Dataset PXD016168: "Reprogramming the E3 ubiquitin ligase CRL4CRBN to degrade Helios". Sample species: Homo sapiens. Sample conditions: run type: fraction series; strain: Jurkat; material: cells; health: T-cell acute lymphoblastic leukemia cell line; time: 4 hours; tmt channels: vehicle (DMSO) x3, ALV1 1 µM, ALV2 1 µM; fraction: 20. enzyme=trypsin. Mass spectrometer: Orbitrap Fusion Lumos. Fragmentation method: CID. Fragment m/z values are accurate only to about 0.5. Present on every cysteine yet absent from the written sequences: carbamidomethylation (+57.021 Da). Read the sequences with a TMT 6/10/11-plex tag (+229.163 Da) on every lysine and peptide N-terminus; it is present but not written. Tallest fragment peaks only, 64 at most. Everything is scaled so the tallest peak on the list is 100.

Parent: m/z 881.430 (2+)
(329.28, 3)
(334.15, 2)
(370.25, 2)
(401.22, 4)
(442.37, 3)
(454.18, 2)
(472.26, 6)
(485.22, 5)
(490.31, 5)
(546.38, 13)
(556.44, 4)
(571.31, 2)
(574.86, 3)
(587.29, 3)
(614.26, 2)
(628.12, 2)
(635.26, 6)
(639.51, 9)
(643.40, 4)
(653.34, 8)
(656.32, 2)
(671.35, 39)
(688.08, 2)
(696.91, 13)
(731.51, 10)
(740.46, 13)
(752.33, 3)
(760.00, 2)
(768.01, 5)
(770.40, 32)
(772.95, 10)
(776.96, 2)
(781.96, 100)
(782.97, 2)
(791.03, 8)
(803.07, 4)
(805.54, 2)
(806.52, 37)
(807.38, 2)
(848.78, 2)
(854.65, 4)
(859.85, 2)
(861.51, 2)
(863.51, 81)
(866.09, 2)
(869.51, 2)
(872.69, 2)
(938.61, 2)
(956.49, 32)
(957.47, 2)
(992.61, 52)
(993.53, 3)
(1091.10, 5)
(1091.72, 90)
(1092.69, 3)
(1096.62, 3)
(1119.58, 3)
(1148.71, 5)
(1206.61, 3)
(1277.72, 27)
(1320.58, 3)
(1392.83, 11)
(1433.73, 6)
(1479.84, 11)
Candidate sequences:
#1 VLNSYWVGEDSTY, probability 99%
Molecular formula: C78[13C]4H117N16[15N]O26; Calculated monoisotopic mass: 1760.8460 Da; Protein match: Large ribosomal subunit protein eL15 (RPL15, P61313); Protein's organism: Homo sapiens
Peak labels:
  370.25 y3
  485.22 y4
  614.26 y5
  671.35 y6
  770.40 y7
  956.49 y8
  1119.58 y9
  1206.61 y10
  1320.58 y11
  1433.73 y12
  329.28 b1
  442.37 b2
  556.44 b3
  643.40 b4
  806.52 b5
  992.61 b6
  1091.72 b7
  1148.71 b8
  1277.72 b9
  1392.83 b10
  1479.84 b11
  653.34 y6-18
  752.33 y7-18
  938.61 y8-18
  872.69 precursor-18^2
  807.38 b5 iso1
  957.47 y8 iso1
  993.53 b6 iso1
  1092.69 b7 iso1